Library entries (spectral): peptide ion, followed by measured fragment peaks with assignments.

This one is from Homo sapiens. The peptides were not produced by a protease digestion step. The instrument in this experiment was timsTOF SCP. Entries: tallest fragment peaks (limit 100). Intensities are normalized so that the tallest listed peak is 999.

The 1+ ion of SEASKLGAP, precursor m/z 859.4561
370.2490 40 int(KLGA)
375.1540 76 b4
398.2440 11
457.2790 36
485.2410 23 b5-18
485.3100 15 y5
503.2480 95 b5
510.3070 11
528.3120 62
572.3470 13 y6
580.3190 20
589.3340 12
598.3180 81 b6-18
616.3340 333 b6
631.3050 14
643.3690 35
645.3470 14
673.3540 159 b7
709.3490 12
716.3950 74 a8
726.3810 102 b8-18
744.3900 999 b8
745.6220 10
762.3990 13
841.4440 12 precursor-18
842.3180 13
862.2010 13
862.9070 13
Reliability: 0.99